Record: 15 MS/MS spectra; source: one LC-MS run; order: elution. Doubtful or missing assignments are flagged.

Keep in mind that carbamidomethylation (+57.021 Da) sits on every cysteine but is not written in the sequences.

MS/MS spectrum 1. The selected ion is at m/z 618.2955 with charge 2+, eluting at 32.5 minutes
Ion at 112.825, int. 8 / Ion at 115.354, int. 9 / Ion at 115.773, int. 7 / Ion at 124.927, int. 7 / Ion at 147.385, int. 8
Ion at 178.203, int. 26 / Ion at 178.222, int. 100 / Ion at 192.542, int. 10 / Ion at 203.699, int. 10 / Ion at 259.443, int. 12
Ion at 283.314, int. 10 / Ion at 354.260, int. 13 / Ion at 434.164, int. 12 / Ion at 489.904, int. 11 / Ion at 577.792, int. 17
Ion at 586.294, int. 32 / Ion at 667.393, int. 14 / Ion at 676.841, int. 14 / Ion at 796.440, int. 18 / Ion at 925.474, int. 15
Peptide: M[+15.9949]YEEHLK[+114.0429]R (strong, 90%)
Chemical formula: C52H82N16O17S | Calculated monoisotopic mass: 1234.5765 Da | Explained intensity: 22% | Cleavages seen: 3 of 7 | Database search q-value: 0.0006
Marked peaks: 586.294 [p-CH4SO++], 667.393 [y_4], 796.440 [y_5], 925.474 [y_6]

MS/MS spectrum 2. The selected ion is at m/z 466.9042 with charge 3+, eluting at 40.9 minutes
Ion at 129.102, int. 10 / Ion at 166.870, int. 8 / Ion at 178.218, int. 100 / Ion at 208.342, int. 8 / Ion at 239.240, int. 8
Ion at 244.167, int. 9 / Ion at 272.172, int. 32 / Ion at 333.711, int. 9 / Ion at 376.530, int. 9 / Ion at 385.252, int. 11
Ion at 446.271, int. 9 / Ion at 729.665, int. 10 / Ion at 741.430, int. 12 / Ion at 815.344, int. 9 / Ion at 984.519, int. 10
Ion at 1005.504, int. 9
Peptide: IEGDNENK[+114.0429]LPR (strong, 90%)
Chemical formula: C57H95N19O22 | Calculated monoisotopic mass: 1397.6899 Da | Explained intensity: 25% | Cleavages seen: 4 of 10 | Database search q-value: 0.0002
Marked peaks: 272.172 [y_2], 385.252 [y_3], 741.430 [y_5], 984.519 [y_7]

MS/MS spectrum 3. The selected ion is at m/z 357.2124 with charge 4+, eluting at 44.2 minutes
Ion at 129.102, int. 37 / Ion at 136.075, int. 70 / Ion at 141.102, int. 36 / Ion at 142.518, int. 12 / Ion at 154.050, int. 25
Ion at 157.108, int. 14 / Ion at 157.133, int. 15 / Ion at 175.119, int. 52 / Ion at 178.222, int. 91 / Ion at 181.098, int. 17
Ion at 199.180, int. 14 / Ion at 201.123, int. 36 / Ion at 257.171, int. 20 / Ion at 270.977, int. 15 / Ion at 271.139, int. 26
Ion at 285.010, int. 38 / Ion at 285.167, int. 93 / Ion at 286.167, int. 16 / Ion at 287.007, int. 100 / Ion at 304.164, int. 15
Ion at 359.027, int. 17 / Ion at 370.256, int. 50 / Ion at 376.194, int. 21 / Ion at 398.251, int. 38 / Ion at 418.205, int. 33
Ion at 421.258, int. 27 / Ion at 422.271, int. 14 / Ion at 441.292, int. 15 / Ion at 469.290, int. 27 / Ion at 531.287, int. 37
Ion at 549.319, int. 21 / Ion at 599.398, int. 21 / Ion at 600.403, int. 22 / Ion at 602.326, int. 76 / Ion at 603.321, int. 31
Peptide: RQLALK[+114.0429]ALNER (very strong, 99%)
Chemical formula: C60H108N22O18 | Calculated monoisotopic mass: 1424.8212 Da | Explained intensity: 39% | Cleavages seen: 8 of 10 | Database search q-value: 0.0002
Marked peaks: 157.108 [y_1-H2O], 175.119 [y_1], 257.171 [a_2], 285.167 [b_2], 304.164 [y_2], 370.256 [a_3], 398.251 [b_3], 418.205 [y_3], 441.292 [a_4], 469.290 [b_4], 531.287 [y_4], 602.326 [y_5]

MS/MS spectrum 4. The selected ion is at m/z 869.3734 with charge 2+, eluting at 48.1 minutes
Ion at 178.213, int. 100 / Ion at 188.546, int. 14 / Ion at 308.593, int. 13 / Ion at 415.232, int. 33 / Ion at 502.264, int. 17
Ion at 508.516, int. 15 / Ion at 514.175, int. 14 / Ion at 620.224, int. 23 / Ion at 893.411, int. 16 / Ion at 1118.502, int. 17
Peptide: [-17.0265]-QYTEDMDQK[+114.0429]SPGNK (weak, 60%)
Marked peaks: 415.232 [y_4], 502.264 [y_5], 620.224 [b_5]

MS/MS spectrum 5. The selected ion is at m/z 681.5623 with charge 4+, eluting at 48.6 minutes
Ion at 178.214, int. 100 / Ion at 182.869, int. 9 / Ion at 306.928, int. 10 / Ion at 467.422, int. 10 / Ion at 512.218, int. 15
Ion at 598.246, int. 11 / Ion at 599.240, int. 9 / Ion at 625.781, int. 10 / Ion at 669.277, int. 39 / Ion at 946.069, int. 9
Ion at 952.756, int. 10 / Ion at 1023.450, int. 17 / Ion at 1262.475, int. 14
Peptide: TACHQAPEQVQVLSSK[+114.0429]SHQNNMD (weak, 60%)
Marked peaks: 512.218 [b_9++], 598.246 [b_5], 625.781 [b_11++], 669.277 [b_6]

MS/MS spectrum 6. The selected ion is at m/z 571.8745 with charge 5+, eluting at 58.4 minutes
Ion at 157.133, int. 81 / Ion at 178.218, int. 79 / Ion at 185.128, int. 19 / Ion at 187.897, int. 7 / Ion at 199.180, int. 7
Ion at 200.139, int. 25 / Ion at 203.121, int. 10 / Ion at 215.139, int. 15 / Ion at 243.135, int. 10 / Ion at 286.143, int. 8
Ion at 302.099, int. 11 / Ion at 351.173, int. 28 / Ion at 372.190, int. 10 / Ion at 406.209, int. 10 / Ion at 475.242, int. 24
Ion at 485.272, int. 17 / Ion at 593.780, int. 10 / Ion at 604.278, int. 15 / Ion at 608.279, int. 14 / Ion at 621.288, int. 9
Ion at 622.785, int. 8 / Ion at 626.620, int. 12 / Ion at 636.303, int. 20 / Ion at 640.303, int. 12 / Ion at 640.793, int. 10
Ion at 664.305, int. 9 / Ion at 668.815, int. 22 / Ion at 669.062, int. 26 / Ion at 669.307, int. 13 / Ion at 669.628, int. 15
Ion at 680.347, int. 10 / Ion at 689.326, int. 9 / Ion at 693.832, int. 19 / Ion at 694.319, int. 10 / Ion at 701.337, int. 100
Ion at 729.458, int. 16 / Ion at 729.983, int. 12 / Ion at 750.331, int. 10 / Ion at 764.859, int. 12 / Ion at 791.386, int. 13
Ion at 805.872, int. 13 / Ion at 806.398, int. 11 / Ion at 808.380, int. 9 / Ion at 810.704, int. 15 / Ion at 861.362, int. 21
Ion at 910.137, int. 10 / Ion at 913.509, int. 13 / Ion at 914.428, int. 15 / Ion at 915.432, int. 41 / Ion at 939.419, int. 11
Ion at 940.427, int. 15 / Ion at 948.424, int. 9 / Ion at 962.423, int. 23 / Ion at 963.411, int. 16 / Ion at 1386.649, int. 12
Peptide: AIIEK[+114.0429]YQQEDHPDIVTCPEHYR (strong, 90%)
Chemical formula: C124H187N35O41S | Calculated monoisotopic mass: 2854.3344 Da | Explained intensity: 40% | Cleavages seen: 8 of 21 | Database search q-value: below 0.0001
Marked peaks: 157.133 [a_2], 185.128 [b_2], 351.173 [y_5++], 475.242 [y_3], 485.272 [int IEK[+114.0429]], 604.278 [y_4], 636.303 [y_10-H2O++], 693.832 [y_11++], 701.337 [y_5], 861.362 [y_6], 939.419 [y_15-H2O++], 948.424 [y_15++], 962.423 [y_7], 1386.649 [y_11]

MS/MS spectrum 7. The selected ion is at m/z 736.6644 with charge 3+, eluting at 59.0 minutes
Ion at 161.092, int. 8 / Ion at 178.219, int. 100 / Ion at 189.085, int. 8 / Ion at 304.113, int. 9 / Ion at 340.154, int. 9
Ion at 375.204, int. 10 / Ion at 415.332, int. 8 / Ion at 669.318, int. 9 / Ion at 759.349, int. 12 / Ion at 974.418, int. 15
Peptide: TSDVTSTK[+114.0429]GNEFEDYCLK (weak, 60%)
Marked peaks: 161.092 [a_2], 189.085 [b_2], 304.113 [b_3], 974.418 [y_7]

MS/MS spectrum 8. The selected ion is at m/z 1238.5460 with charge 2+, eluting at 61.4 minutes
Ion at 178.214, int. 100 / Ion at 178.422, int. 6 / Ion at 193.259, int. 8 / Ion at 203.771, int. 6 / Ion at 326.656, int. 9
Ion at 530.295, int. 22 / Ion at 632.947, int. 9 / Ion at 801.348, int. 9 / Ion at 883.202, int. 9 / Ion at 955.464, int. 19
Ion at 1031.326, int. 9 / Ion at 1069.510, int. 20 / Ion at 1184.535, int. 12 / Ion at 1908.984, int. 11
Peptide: [+42.0106]-AMNYNAK[+114.0429]DEVDGGPPCAPGGTAK (weak, 60%)
Marked peaks: 530.295 [y_6], 955.464 [y_10], 1069.510 [y_12], 1184.535 [y_13]

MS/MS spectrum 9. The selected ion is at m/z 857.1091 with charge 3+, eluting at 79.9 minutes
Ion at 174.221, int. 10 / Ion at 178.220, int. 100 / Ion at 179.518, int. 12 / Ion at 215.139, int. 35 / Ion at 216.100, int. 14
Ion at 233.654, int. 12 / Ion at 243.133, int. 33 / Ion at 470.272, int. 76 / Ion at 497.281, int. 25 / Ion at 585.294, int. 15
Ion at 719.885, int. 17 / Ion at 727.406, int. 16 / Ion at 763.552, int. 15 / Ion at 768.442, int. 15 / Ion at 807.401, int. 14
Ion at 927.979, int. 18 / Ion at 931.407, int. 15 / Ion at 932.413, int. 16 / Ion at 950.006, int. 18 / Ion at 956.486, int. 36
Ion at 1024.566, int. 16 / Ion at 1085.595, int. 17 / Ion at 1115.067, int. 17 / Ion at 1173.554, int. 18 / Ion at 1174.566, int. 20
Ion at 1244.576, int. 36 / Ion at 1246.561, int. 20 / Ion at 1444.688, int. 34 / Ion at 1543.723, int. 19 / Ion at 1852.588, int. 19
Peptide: EIVSQTGPISLTVAK[+114.0429]CWDPTPR (strong, 90%)
Chemical formula: C112H181N31O36S | Calculated monoisotopic mass: 2568.3006 Da | Explained intensity: 48% | Cleavages seen: 9 of 21 | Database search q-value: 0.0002
Marked peaks: 215.139 [a_2], 243.133 [b_2], 470.272 [y_4], 585.294 [y_5], 927.979 [y_15++], 931.407 [y_7], 932.413 [y_7 13C], 956.486 [y_16++], 1173.554 [y_8], 1174.566 [y_8 13C], 1244.576 [y_9], 1444.688 [y_11]

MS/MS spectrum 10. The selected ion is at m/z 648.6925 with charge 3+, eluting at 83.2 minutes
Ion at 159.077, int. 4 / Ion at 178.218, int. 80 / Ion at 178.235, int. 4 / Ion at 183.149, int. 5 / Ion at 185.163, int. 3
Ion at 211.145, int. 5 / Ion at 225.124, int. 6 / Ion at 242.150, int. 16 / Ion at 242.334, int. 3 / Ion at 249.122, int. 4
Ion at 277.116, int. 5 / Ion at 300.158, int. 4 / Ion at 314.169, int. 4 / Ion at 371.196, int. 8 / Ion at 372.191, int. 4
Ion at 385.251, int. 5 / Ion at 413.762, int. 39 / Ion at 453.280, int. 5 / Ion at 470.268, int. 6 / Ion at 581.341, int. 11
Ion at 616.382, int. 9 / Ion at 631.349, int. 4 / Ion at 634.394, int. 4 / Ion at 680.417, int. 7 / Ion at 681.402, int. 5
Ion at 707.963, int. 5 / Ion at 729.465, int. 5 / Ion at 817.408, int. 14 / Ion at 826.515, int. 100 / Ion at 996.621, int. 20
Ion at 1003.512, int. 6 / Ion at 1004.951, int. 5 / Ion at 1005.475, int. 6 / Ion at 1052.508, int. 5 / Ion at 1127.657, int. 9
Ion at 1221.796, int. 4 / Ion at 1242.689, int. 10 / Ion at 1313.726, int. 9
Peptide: LQEFLADMGLPLK[+114.0429]QVK (strong, 90%); else LQEFLADMGLPLKQVK[+114.0429] (very weak, 5%)
Chemical formula: C88H146N22O25S | Calculated monoisotopic mass: 1943.0550 Da | Explained intensity: 65% | Cleavages seen: 10 of 15 | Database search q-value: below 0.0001
Marked peaks for the first candidate: 183.149 [int LP-CO], 211.145 [int LP], 225.124 [b_2-NH3], 242.150 [b_2], 249.122 [int EF-CO], 277.116 [int EF], 300.158 [int LAD], 371.196 [b_3], 413.762 [y_6++], 453.280 [int PLK[+114.0429]], 581.341 [int PLK[+114.0429]Q], 616.382 [y_4], 631.349 [b_5], 729.465 [y_5], 817.408 [b_7], 826.515 [y_6], 996.621 [y_8], 1005.475 [b_9], 1127.657 [y_9], 1242.689 [y_10], 1313.726 [y_11]

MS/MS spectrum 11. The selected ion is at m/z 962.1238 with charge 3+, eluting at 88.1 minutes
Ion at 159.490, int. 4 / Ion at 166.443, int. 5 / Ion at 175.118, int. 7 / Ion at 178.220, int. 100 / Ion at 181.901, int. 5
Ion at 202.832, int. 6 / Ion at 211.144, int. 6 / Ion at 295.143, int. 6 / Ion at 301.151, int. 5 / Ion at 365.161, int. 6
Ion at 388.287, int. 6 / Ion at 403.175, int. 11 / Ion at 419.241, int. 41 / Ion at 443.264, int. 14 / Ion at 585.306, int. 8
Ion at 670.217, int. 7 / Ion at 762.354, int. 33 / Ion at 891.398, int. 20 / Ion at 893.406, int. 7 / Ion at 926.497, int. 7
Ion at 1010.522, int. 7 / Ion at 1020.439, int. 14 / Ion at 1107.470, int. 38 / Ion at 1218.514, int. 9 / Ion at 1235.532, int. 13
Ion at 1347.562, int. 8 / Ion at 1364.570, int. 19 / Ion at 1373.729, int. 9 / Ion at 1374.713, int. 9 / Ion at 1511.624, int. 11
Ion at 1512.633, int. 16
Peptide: SLK[+114.0429]CPLLTAQFFEQSEEGGNDPFR (strong, 90%)
Chemical formula: C126H190N34O42S | Calculated monoisotopic mass: 2883.3498 Da | Explained intensity: 60% | Cleavages seen: 10 of 23 | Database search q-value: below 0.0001
Marked peaks: 175.118 [y_1], 211.144 [int PL], 295.143 [int FF], 301.151 [int TAQ], 403.175 [int K[+114.0429]C], 419.241 [y_3], 443.264 [b_3], 762.354 [y_7], 891.398 [y_8], 1020.439 [y_9], 1107.470 [y_10], 1218.514 [y_11-NH3], 1235.532 [y_11], 1364.570 [y_12], 1373.729 [b_11], 1511.624 [y_13], 1512.633 [y_13 13C]

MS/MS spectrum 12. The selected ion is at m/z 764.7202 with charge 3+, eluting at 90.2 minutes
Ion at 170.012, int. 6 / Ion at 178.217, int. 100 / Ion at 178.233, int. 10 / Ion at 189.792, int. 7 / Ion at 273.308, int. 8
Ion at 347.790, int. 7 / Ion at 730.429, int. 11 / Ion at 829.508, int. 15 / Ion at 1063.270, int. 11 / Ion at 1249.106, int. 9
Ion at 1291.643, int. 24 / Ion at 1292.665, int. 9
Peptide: ATMDAGK[+114.0429]LVSDEMVVELIEK (weak, 60%)
Marked peaks: 730.429 [y_6], 829.508 [y_7], 1291.643 [y_11]

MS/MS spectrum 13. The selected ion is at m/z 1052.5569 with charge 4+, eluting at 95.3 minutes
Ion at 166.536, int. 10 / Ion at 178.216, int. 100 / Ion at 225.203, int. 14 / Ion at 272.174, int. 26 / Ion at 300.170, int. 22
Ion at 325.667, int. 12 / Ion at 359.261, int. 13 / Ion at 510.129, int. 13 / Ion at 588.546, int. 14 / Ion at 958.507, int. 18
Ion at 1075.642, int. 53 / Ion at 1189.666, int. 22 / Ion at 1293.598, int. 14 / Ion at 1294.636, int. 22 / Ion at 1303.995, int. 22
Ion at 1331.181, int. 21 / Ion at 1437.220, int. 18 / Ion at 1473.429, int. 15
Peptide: WLIGGGREPQGLAEK[+114.0429]SPLQTIGEEQTQNPYTELLVLK (weak, 60%)
Marked peaks: 272.174 [a_2], 300.170 [b_2], 359.261 [y_3], 1075.642 [y_9], 1189.666 [y_10], 1331.181 [b_24++], 1437.220 [b_26-NH3++]

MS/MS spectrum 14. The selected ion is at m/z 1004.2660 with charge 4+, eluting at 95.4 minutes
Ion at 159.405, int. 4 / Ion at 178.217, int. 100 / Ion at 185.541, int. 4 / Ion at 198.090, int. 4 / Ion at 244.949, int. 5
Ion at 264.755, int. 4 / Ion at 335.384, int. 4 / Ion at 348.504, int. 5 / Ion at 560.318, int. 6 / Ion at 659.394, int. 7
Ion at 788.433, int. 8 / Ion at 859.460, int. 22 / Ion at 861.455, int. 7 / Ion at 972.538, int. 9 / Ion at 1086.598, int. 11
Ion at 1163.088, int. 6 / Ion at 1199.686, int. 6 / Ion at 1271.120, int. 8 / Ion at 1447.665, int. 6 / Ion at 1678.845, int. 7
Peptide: K[+114.0429]FFTGSLAEVEKSNSQVVEEQSYLLNIAEVQAVSR (very weak, 30%); else KFFTGSLAEVEK[+114.0429]SNSQVVEEQSYLLNIAEVQAVSR (very weak, 30%)
Marked peaks for the first candidate: 560.318 [y_5], 659.394 [y_6], 788.433 [y_7], 859.460 [y_8], 972.538 [y_9], 1086.598 [y_10], 1199.686 [y_11]

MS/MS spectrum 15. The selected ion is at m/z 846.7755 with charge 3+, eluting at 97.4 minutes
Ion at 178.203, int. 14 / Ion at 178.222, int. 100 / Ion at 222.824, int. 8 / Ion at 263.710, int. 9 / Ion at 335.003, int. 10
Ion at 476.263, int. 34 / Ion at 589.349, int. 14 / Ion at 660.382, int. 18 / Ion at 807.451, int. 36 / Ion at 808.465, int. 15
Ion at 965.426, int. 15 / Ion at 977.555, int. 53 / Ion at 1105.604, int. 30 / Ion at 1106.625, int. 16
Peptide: GSQEGTK[+114.0429]YIQNLQGLFALPFGR (strong, 90%)
Chemical formula: C114H176N32O34 | Calculated monoisotopic mass: 2537.3027 Da | Explained intensity: 54% | Cleavages seen: 7 of 21 | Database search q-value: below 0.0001
Marked peaks: 476.263 [y_4], 589.349 [y_5], 660.382 [y_6], 807.451 [y_7], 965.426 [b_8], 977.555 [y_9], 1105.604 [y_10]

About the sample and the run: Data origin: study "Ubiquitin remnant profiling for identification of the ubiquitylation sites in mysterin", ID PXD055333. The sample under study is from Homo sapiens. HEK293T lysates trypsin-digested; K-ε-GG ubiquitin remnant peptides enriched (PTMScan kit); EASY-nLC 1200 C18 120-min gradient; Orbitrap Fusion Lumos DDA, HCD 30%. Conditions of this sample: strain: HEK293T; material: cells; genotype: mysterin ATPase mutant (K2426A/K2775A) overexpression; extract: K-ε-GG ubiquitin remnant peptide enrichment. The enzyme used for digestion was trypsin. Mass spectrometer: Orbitrap Fusion Lumos. Fragmentation method: HCD.